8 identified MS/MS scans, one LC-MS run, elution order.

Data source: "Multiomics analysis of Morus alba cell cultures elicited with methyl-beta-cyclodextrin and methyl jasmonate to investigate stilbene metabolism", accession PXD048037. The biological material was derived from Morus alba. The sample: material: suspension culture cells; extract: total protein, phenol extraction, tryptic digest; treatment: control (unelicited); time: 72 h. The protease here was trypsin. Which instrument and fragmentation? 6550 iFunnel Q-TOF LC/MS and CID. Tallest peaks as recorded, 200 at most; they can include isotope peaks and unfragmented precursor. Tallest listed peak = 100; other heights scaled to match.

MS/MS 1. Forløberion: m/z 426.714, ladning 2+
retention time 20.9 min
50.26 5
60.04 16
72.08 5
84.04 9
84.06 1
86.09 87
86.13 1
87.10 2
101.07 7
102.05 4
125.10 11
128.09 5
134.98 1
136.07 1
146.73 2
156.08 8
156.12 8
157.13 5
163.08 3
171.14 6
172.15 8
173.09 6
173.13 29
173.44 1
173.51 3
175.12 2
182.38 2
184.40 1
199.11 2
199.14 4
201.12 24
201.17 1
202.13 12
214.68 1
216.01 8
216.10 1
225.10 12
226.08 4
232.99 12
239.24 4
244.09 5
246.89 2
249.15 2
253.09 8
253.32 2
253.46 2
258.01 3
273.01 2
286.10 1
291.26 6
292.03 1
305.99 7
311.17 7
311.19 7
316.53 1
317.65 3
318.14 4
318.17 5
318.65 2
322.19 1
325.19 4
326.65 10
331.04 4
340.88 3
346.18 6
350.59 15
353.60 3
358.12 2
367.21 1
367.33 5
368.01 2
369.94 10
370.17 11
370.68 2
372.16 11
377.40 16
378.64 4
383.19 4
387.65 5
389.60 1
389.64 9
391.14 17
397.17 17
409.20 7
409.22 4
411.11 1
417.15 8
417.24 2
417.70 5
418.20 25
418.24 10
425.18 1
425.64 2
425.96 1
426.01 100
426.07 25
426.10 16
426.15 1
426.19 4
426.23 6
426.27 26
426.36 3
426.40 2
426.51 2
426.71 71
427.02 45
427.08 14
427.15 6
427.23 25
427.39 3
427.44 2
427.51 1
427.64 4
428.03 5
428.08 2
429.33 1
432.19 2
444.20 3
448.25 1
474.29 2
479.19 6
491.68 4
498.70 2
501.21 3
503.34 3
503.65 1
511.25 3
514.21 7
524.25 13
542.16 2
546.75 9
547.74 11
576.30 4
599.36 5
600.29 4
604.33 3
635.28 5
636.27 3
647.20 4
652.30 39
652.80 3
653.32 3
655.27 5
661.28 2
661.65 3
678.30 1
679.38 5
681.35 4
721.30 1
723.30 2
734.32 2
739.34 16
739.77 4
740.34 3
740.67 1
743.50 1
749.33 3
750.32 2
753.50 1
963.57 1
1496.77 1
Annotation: 60.04 imm. S | 84.04 imm. Q-NH3 | 86.09 imm. L/I | 87.10 imm. L/I iso1 | 173.13 a2 | 175.12 y1 | 201.12 b2 | 311.17 b3-H2O | 317.65 y5-H2O²⁺ | 318.14 y5-NH3²⁺ | 322.19 y2 | 326.65 y5²⁺ | 370.17 y6²⁺ | 409.22 y3 | 417.70 p-H2O²⁺ | 418.20 p-NH3²⁺ | 426.71 p²⁺ | 444.20 b4 | 514.21 b5-NH3 | 524.25 y4 | 635.28 y5-NH3 | 652.30 y5 | 661.28 b6-NH3 | 678.30 b6 | 739.34 y6 | 740.34 y6 iso1
Proposed peptide: LSQDSFR, 0.90
Theoretical neutral mass: 851.4137 Da

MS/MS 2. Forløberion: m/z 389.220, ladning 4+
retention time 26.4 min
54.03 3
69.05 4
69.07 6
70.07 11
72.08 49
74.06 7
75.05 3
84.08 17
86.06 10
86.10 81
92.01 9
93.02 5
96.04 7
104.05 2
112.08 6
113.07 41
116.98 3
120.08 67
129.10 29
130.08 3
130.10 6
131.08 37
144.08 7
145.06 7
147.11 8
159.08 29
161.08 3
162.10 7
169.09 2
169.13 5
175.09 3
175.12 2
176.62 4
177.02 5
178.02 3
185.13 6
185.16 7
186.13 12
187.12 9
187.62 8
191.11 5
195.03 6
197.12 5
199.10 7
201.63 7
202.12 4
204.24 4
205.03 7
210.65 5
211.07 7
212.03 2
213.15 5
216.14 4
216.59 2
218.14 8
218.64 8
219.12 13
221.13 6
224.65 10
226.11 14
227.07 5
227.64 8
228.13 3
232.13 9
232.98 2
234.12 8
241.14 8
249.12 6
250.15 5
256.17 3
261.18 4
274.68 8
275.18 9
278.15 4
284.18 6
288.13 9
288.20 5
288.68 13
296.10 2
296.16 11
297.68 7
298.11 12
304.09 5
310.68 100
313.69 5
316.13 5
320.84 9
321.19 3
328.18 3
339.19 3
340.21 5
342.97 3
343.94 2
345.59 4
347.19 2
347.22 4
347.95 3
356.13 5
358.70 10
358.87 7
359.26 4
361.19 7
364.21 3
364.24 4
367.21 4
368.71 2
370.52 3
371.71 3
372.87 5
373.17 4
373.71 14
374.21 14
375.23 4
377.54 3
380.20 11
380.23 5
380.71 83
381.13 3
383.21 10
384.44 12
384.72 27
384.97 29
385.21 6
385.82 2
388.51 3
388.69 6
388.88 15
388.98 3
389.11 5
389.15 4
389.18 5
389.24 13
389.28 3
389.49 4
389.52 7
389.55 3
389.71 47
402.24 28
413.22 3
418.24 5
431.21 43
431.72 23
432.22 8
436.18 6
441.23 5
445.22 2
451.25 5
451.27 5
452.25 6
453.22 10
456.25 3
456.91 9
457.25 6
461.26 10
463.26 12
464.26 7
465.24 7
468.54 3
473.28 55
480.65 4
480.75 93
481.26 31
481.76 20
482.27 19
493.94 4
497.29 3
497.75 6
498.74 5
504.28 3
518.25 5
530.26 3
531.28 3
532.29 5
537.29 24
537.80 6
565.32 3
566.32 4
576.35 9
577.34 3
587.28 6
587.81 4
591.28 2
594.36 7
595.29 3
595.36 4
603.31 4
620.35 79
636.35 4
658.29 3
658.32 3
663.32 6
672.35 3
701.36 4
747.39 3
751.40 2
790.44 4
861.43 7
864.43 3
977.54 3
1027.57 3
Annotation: 70.07 imm. P | 72.08 imm. V | 74.06 y1²⁺ | 86.10 imm. L/I | 129.10 y1-H2O | 147.11 y1 | 186.13 b2 | 228.13 internal-GLG | 232.13 b5-H2O²⁺ | 241.14 b5²⁺ | 288.68 b6-H2O²⁺ | 320.84 y9³⁺ | 347.22 b7²⁺ | 373.71 y7²⁺ | 380.23 b4 | 384.72 p-H2O⁴⁺ | 384.97 p-H2O⁴⁺ iso1 | 413.22 b12³⁺ | 431.21 y8²⁺ | 456.91 y13³⁺ | 457.25 y13³⁺ iso1 | 463.26 b5-H2O | 464.26 b5-H2O iso1 | 480.75 y9²⁺ | 537.29 y10²⁺ | 576.35 b6-H2O | 577.34 b6-NH3 | 587.81 y11²⁺ | 594.36 b6 | 636.35 y12²⁺ | 790.44 b8-H2O | 861.43 y8
Proposed peptide: GKPPTIVDKDEGLGK, 0.99
Theoretical neutral mass: 1552.8461 Da

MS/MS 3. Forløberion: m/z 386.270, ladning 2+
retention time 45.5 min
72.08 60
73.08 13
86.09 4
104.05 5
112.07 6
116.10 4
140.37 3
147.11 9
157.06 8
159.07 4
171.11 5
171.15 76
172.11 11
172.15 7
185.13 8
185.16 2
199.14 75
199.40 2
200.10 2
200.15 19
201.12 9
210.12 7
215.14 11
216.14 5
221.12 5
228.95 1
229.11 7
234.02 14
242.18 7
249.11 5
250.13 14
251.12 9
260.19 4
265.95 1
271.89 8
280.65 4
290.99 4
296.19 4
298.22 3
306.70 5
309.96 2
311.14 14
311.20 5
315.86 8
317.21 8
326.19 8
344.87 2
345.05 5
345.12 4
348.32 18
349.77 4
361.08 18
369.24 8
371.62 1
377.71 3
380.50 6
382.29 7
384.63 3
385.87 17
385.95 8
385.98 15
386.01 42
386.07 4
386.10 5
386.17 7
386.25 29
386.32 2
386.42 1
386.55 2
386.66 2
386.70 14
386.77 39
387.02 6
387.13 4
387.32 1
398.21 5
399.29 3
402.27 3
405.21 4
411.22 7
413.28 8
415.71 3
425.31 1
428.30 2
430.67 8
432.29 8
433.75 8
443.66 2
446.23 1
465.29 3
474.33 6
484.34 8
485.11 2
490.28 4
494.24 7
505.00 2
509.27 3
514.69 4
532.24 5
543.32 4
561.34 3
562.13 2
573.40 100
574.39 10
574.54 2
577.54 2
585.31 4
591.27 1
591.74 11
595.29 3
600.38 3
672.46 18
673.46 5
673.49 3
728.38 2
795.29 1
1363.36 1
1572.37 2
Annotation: 72.08 imm. V | 86.09 imm. L/I | 147.11 y1 | 171.15 a2 | 172.15 a2 iso1 | 199.14 b2 | 200.15 b2 iso1 | 215.14 internal-TL | 242.18 y2-H2O | 260.19 y2 | 298.22 b3 | 413.28 internal-VVTL | 474.33 y4 | 573.40 y5 | 672.46 y6 | 673.46 y6 iso1
Proposed peptide: VVVTLIK, 0.95
Theoretical neutral mass: 770.5266 Da

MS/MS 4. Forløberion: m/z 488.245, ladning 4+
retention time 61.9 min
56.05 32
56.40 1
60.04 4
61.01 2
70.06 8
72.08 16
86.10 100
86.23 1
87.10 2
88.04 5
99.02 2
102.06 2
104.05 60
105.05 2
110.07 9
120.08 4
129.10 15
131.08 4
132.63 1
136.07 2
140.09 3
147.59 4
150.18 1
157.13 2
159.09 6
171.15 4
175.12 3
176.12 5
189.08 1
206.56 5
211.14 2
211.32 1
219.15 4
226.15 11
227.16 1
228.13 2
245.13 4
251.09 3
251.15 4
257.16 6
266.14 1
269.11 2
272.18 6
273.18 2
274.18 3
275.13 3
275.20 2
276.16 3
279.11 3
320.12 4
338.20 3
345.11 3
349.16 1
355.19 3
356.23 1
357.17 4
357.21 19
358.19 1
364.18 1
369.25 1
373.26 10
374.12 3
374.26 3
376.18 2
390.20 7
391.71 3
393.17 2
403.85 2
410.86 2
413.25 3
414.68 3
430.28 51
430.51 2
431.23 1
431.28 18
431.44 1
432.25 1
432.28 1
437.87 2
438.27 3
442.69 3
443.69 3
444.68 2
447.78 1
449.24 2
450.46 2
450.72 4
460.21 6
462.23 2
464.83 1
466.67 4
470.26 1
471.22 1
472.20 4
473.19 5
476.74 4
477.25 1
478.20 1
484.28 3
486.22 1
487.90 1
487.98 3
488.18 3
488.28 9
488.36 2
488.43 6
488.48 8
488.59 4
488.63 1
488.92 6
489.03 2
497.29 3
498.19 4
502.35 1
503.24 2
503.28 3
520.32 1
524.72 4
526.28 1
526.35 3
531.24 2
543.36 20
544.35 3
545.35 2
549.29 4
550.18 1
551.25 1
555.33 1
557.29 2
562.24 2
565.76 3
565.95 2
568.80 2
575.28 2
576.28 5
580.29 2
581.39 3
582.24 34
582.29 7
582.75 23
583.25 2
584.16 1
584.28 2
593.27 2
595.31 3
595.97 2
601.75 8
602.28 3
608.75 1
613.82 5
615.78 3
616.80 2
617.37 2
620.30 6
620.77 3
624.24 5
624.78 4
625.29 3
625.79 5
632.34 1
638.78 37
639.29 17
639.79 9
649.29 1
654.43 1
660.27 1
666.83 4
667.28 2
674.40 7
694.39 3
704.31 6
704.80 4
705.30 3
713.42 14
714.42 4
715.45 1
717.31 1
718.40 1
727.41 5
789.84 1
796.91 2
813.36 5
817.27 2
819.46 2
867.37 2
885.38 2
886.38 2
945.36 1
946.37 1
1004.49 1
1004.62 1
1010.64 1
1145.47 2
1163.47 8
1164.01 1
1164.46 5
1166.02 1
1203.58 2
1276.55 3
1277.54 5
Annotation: 72.08 imm. V | 86.10 imm. L/I | 87.10 imm. L/I iso1 | 102.06 imm. E | 104.05 imm. M | 110.07 imm. H | 120.08 imm. F | 175.12 y1 | 245.13 internal-LM | 257.16 y2-NH3 | 272.18 y5²⁺ | 274.18 y2 | 356.23 y3-NH3 | 369.25 internal-LGVV | 373.26 y3 | 374.12 internal-DEE | 374.26 y3 iso1 | 413.25 y4-NH3 | 430.28 y4 | 431.28 y4 iso1 | 524.72 b8²⁺ | 543.36 y5 | 582.24 b9²⁺ | 638.78 b10²⁺ | 639.29 b10²⁺ iso1 | 639.79 b10²⁺ iso2 | 674.40 y6 | 704.31 b11²⁺ | 867.37 b7-H2O | 885.38 b7 | 1145.47 b9-H2O | 1163.47 b9 | 1276.55 b10
Proposed peptide: FAHRDEEYDLMLGVVR, 0.99
Theoretical neutral mass: 1948.9465 Da

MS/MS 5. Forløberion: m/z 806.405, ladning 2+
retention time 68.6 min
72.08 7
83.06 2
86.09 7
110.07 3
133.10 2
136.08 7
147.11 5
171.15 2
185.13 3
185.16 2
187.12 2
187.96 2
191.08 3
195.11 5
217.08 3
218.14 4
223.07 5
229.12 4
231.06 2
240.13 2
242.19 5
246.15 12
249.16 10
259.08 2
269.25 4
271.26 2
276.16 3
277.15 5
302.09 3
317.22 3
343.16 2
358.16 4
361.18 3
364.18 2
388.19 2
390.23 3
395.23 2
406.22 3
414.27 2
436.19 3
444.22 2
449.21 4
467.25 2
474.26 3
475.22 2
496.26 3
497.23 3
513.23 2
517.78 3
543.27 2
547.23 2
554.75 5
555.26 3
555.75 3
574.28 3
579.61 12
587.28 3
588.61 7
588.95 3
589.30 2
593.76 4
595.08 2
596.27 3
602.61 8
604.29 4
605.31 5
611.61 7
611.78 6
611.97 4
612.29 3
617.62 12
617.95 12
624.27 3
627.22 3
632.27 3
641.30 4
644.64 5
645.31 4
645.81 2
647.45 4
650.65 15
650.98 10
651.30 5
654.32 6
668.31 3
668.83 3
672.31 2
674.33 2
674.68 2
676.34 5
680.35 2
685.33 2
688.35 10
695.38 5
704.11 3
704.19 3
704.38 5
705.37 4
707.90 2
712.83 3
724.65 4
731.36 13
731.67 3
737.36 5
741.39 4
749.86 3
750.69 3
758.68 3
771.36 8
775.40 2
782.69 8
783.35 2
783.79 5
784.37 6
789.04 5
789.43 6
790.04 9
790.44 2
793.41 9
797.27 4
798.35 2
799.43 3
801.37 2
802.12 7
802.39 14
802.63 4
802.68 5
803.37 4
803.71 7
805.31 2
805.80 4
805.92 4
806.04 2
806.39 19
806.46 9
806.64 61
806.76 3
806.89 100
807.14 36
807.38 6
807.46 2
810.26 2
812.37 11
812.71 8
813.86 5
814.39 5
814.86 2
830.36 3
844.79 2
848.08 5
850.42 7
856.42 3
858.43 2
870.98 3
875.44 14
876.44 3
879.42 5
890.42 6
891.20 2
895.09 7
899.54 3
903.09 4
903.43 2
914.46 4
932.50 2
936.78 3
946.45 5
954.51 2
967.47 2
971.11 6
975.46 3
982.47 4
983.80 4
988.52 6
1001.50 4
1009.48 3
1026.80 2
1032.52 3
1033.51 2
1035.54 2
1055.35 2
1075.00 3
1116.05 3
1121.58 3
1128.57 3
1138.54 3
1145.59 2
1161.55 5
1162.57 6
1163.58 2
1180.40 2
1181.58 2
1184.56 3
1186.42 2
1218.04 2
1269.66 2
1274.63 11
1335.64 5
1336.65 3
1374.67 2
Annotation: 72.08 imm. V | 86.09 imm. L/I | 136.08 imm. Y | 246.15 y2 | 249.16 a2 | 361.18 y3 | 474.26 y4 | 605.31 y5 | 624.27 b5 | 704.38 y6 | 737.36 b6 | 749.86 y13²⁺ | 806.39 p²⁺ | 858.43 y8-NH3 | 875.44 y8 | 876.44 y8 iso1 | 890.42 b8-H2O | 988.52 y9 | 1138.54 b10 | 1335.64 y12
Proposed peptide: IYAEM[Oxidation]IGNVMIDAR, 0.90
Theoretical neutral mass: 1610.7796 Da

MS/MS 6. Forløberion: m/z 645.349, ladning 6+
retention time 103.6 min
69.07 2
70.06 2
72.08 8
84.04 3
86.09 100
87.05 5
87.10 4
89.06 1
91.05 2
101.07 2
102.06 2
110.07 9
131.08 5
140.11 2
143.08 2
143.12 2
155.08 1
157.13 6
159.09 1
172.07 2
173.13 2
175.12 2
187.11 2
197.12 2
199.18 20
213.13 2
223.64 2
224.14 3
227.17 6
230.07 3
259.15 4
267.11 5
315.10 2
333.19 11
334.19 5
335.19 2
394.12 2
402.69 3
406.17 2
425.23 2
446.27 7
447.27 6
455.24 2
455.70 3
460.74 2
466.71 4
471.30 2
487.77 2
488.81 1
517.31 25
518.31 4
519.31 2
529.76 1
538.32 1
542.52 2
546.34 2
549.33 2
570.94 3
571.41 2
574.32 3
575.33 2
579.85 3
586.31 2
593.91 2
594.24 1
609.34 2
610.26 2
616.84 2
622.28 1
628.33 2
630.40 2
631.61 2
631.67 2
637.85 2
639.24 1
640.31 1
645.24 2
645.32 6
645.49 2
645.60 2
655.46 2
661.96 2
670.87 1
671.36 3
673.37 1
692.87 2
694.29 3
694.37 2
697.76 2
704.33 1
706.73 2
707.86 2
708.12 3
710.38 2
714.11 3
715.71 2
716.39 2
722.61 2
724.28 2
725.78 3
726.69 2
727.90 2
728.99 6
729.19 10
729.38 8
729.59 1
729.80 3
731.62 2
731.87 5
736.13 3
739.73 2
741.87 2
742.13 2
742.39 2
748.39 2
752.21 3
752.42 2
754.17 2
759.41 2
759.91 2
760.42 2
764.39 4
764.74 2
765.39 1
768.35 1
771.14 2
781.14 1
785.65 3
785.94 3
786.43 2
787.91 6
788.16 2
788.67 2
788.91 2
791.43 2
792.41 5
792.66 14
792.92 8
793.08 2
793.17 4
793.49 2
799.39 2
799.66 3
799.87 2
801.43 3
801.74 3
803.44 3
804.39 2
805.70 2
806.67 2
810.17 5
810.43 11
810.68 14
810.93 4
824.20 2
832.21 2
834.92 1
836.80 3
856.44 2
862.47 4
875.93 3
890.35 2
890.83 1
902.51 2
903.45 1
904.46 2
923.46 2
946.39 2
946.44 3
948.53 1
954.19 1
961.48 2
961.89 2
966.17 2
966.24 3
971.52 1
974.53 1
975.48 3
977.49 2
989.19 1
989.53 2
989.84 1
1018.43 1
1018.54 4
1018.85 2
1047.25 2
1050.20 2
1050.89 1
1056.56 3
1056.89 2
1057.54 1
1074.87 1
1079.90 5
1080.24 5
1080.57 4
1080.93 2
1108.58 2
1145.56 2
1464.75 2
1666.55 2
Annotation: 70.06 imm. P | 72.08 imm. V | 84.04 imm. E-H2O | 86.09 imm. L/I | 87.10 imm. L/I iso1 | 102.06 imm. E | 110.07 imm. H | 143.08 internal-AA | 172.07 internal-NG | 175.12 y1 | 199.18 a2 | 223.64 y4²⁺ | 227.17 b2 | 267.11 internal-HE | 333.19 y3 | 334.19 y3 iso1 | 335.19 y3 iso2 | 446.27 y4 | 455.24 internal-HIFG | 517.31 y5 | 518.31 y5 iso1 | 519.31 y5 iso2 | 529.76 b9²⁺ | 546.34 b4 | 586.31 b10²⁺ | 630.40 y6 | 671.36 b12²⁺ | 801.43 b22³⁺ | 902.51 y9 | 989.19 b27³⁺ | 1079.90 b30³⁺ | 1080.24 b30³⁺ iso1 | 1080.57 b30³⁺ iso2 | 1108.58 b20²⁺
Proposed peptide: LIYRPDNGEILGVHIFGLHAADLIHEASNAIALGTR, 0.90
Theoretical neutral mass: 3866.0591 Da

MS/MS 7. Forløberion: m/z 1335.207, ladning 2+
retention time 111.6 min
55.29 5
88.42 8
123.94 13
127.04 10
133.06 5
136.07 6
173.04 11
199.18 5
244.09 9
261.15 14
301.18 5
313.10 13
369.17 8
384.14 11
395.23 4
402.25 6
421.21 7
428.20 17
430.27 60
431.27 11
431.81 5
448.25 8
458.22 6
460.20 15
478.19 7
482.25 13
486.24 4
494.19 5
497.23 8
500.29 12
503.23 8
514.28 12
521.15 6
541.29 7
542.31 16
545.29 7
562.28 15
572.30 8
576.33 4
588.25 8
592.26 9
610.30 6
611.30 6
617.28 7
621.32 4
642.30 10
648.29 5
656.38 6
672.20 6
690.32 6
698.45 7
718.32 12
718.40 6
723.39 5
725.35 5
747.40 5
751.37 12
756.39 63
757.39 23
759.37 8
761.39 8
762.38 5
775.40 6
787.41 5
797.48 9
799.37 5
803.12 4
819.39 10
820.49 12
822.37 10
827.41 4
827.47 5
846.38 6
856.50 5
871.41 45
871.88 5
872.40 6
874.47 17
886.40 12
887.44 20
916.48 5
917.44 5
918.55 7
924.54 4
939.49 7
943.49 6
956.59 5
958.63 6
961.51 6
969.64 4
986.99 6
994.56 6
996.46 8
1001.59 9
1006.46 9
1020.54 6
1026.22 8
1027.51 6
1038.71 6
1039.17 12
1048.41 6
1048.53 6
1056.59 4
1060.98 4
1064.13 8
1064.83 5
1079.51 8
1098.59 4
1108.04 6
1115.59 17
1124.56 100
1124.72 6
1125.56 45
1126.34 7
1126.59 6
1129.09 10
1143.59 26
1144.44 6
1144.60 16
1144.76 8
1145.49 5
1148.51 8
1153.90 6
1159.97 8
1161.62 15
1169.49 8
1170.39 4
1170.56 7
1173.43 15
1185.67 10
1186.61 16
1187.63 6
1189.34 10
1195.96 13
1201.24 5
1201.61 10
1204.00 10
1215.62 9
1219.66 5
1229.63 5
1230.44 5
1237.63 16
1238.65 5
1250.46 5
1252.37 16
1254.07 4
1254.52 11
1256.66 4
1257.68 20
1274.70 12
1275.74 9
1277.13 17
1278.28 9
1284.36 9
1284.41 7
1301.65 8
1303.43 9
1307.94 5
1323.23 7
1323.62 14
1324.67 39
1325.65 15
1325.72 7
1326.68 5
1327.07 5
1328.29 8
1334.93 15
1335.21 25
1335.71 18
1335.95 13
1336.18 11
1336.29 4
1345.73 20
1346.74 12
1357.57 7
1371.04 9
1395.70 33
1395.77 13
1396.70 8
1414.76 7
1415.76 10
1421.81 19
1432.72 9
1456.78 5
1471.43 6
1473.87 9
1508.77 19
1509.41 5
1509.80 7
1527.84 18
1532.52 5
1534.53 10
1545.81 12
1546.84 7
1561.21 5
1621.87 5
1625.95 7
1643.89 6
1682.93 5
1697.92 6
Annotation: 199.18 a2 | 244.09 internal-DQ | 395.23 b4-H2O | 421.21 internal-SFVS | 430.27 y4 | 431.27 y4 iso1 | 478.19 internal-DQSF | 541.29 b5 | 545.29 y5 | 611.30 b6-NH3 | 642.30 y6-NH3 | 747.40 a7 | 756.39 y7 | 775.40 b7 | 871.41 y8 | 874.47 b8 | 939.49 y19-NH3²⁺ | 943.49 b9-H2O | 961.51 b9 | 1020.54 a10 | 1027.51 y10 | 1048.53 b10 | 1124.56 y11 | 1125.56 y11 iso1 | 1129.09 y22²⁺ | 1143.59 b11-H2O | 1144.60 b11-H2O iso1 | 1161.62 b11 | 1186.61 y23²⁺ | 1237.63 y12 | 1257.68 b12-NH3 | 1274.70 b12 | 1324.67 y13 | 1326.68 p-NH3²⁺ | 1335.21 p²⁺ | 1335.71 p²⁺ iso1 | 1345.73 b13 | 1346.74 b13 iso1 | 1395.70 y14 | 1396.70 y14 iso1 | 1414.76 b14-H2O | 1415.76 b14-NH3 | 1508.77 y15 | 1527.84 b15-H2O | 1621.87 y16 | 1682.93 b17-NH3
Proposed peptide: LLADQSFVSSILASLPGVDPNDPSVK, 0.99
Theoretical neutral mass: 2668.3960 Da

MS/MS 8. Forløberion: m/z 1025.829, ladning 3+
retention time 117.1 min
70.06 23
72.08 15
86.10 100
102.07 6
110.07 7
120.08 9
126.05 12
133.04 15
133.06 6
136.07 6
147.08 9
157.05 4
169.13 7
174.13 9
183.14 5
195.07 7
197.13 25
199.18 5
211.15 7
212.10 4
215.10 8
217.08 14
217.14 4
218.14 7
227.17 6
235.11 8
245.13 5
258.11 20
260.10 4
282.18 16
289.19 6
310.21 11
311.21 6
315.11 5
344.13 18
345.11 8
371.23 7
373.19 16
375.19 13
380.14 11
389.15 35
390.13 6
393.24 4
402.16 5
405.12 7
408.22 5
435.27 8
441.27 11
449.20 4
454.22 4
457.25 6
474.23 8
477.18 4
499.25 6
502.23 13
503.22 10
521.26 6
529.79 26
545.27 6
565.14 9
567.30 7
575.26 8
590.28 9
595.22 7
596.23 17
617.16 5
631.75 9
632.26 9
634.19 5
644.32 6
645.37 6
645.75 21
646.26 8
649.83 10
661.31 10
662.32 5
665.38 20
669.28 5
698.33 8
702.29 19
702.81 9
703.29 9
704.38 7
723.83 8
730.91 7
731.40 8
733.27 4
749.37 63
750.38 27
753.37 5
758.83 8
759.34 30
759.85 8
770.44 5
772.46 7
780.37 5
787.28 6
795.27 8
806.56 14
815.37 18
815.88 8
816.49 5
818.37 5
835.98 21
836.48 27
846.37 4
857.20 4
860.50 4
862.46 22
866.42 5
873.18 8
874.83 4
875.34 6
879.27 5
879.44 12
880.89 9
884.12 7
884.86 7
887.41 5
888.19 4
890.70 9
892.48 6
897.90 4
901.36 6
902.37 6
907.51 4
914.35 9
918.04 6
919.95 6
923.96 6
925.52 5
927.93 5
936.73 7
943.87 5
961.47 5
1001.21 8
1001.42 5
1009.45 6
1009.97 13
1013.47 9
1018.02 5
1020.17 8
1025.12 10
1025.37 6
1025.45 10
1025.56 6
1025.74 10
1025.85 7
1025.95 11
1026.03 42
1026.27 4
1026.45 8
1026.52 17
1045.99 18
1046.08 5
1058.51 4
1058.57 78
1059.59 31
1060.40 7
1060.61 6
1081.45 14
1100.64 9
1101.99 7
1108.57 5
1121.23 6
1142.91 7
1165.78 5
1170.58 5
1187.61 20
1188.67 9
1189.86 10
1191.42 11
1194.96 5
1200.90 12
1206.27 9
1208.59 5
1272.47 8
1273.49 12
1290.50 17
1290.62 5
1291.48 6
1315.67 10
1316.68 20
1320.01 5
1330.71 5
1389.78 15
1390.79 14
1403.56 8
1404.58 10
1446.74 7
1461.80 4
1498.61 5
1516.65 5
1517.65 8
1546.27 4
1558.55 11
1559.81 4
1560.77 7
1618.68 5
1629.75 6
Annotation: 70.06 imm. P | 72.08 imm. V | 86.10 imm. L/I | 120.08 imm. F | 133.04 imm. C(cam) | 197.13 b2-H2O | 218.14 y3²⁺ | 310.21 internal-PVL | 344.13 internal-DPM | 373.19 internal-IMQ | 375.19 y6²⁺ | 389.15 internal-MQE | 435.27 y3 | 441.27 internal-DVLI | 454.22 internal-QEPV | 502.23 internal-IMQE | 529.79 y9²⁺ | 575.26 internal-PGC[Carbamidomethyl]FL | 649.83 y11-NH3²⁺ | 733.27 b6 | 749.37 y6 | 862.46 y7 | 1058.57 y9 | 1170.58 y10-NH3 | 1187.61 y10 | 1191.42 b10 | 1272.47 b11-H2O | 1290.50 b11 | 1315.67 y11 | 1403.56 b12 | 1498.61 b13-H2O | 1516.65 b13 | 1517.65 b13 iso1 | 1559.81 y13 | 1629.75 b14
Proposed peptide: TLC[Carbamidomethyl]EDNDPMDVLIIMQEPVLPGC[Carbamidomethyl]FLR, 0.90
Theoretical neutral mass: 3074.4585 Da